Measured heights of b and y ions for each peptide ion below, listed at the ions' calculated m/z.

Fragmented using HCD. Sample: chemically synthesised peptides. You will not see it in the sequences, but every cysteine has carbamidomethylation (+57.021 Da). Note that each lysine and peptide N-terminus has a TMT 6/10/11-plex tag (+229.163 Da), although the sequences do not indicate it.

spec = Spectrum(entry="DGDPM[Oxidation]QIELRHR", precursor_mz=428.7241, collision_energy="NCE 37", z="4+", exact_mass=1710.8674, mz=[517.246, 175.119, 476.278, 291.185, 345.197, 402.219, 412.248, 312.178, 355.706, 614.298, 549.795, 399.217, 710.406, 823.490, 234.643], intensity=[999, 430, 250, 210, 200, 150, 120, 110, 80, 70, 60, 40, 20, 20, 10], ann=["b3", "y1", "y7^2", "y4^2", "b1", "b2", "y6^2", "y2", "y5^2", "b4", "y8^2", "y9^3", "y5", "y6", "y3^2"])

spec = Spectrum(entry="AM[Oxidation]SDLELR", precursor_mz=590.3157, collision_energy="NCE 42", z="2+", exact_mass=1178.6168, mz=[288.203, 175.119, 530.330, 301.207, 645.357, 650.302, 732.389, 892.428, 763.386, 448.243, 535.275], intensity=[999, 679, 519, 200, 160, 130, 110, 40, 30, 20, 10], ann=["y2", "y1", "y4", "b1", "y5", "b4", "y6", "b6", "b5", "b2", "b3"])

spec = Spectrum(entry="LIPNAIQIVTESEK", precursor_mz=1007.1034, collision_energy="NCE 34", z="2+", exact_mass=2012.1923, mz=[456.338, 343.254, 1557.869, 376.276, 592.350, 822.441, 921.509, 738.471, 851.555, 1162.652, 1034.593, 721.393, 979.614, 505.318, 667.434, 779.438, 1092.698, 1275.736, 835.980, 1191.766, 638.372, 1346.773, 1670.953], intensity=[999, 629, 150, 140, 130, 120, 100, 80, 70, 70, 60, 50, 50, 40, 40, 40, 40, 30, 20, 20, 10, 10, 10], ann=["b2", "b1", "y12", "y1", "y3", "y5", "y6", "b5", "b6", "y8", "y7", "y4", "b7", "y2", "b4", "y12^2", "b8", "y9", "y13^2", "b9", "y9^2", "y10", "y13"])

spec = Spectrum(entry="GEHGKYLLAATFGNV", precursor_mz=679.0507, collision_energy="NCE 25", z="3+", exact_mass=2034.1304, mz=[678.906, 800.467, 749.943, 714.424, 902.512, 232.129, 622.364, 959.533, 874.001, 436.219, 289.151, 537.267, 565.822, 553.293, 118.086, 484.290, 416.234], intensity=[999, 490, 470, 380, 380, 190, 180, 150, 140, 120, 90, 80, 50, 30, 20, 20, 10], ann=["b8^2", "b11^2", "b10^2", "b9^2", "b13^2", "y2", "b7^2", "b14^2", "b12^2", "y4", "y3", "y5", "b6^2", "b3", "y1", "b5^2", "b2"])

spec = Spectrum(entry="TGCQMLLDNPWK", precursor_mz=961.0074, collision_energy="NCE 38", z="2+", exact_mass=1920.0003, mz=[376.276, 659.408, 807.369, 773.451, 1148.564, 676.329, 920.453, 331.218, 1262.607, 562.355, 1033.537, 888.478, 388.239, 548.270, 1001.562, 1114.646, 1245.686], intensity=[999, 729, 450, 420, 400, 380, 330, 200, 180, 170, 140, 120, 100, 100, 90, 60, 30], ann=["y1", "y3", "b5", "y4", "b8", "b4", "b6", "b1", "b9", "y2", "b7", "y5", "b2", "b3", "y6", "y7", "y8"])

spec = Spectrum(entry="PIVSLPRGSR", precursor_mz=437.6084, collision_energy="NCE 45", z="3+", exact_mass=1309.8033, mz=[440.307, 539.375, 175.119, 626.407, 319.172, 436.259, 286.667, 327.223, 572.326, 772.442, 262.151, 871.511, 238.140, 386.725, 492.801, 685.410, 343.209, 984.595], intensity=[999, 460, 360, 240, 230, 70, 60, 60, 60, 60, 50, 50, 40, 30, 30, 30, 20, 20], ann=["b2", "b3", "y1", "b4", "y3", "y8^2", "y5^2", "b1", "y5", "y7", "y2", "y8", "y4^2", "y7^2", "y9^2", "y6", "y6^2", "y9"])

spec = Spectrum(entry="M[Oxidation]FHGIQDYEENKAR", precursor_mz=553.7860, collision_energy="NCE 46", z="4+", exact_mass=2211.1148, mz=[175.119, 377.206, 569.806, 331.170, 524.274, 359.681, 423.753, 359.232, 627.320, 488.275, 691.349, 246.156, 975.542, 1253.632, 776.402, 718.354, 846.500, 1138.605, 717.457, 537.766, 661.333, 747.891, 302.211, 563.623, 683.819, 416.223], intensity=[999, 939, 889, 639, 599, 529, 360, 320, 300, 230, 230, 200, 150, 150, 140, 130, 130, 130, 110, 100, 100, 100, 70, 40, 40, 30], ann=["y1", "b1", "y7^2", "b3^2", "b2", "b4^2", "y5^2", "y4^2", "y8^2", "y6^2", "y9^2", "y2", "y6", "y8", "y11^2", "b4", "y5", "y7", "y4", "b7^2", "b3", "y10^2", "y3^2", "y12^3", "b9^2", "b5^2"])

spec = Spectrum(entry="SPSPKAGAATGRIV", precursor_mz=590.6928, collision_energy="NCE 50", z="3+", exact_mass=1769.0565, mz=[317.202, 501.287, 231.170, 542.332, 815.473, 577.850, 744.436, 478.302, 635.396, 613.369, 616.378, 444.293, 118.086, 513.821, 545.341, 687.415, 727.438, 387.271, 678.912, 414.255, 586.869, 598.340, 663.893, 692.403, 770.454, 1269.784, 1383.800], intensity=[999, 350, 330, 260, 260, 210, 210, 190, 150, 130, 120, 100, 90, 70, 70, 70, 70, 60, 50, 40, 40, 40, 40, 40, 40, 30, 20], ann=["b1", "b3", "y2", "b7^2", "y9", "b8^2", "y8", "b5^2", "y11^2", "b9^2", "y6", "y4", "y1", "b6^2", "y5", "y7", "y13^2", "y3", "y12^2", "b2", "y10^2", "b4", "b10^2", "b11^2", "b12^2", "y11", "b11"])

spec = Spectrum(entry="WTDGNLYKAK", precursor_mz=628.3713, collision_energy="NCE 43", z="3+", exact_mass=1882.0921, mz=[447.313, 376.276, 632.324, 416.250, 803.389, 626.395, 517.297, 734.432, 804.571, 916.473, 484.321, 689.346, 718.901, 967.634, 1079.536, 540.863, 402.789, 683.908, 597.884, 754.419], intensity=[999, 919, 899, 699, 569, 490, 230, 230, 230, 230, 210, 180, 140, 140, 140, 130, 120, 100, 80, 30], ann=["y2", "y1", "b3", "b1", "b5", "y7^2", "b2", "y9^2", "y3", "b6", "y4^2", "b4", "b8^2", "y4", "b7", "y5^2", "y3^2", "y8^2", "y6^2", "b9^2"])

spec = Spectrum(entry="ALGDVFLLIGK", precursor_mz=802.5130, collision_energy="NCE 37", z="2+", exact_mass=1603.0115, mz=[586.340, 433.297, 945.561, 832.477, 1058.645, 301.207, 376.276, 546.381, 659.465, 685.408, 414.291, 1018.686, 919.618, 772.549, 1171.729, 1190.735, 1303.819, 471.313, 1228.750, 1133.713], intensity=[999, 809, 659, 599, 549, 490, 460, 450, 430, 430, 320, 290, 270, 240, 230, 220, 140, 110, 60, 50], ann=["b4", "y2", "b7", "b6", "b8", "b1", "y1", "y3", "y4", "b5", "b2", "y7", "y6", "y5", "b9", "y9", "y10", "b3", "b10", "y8"])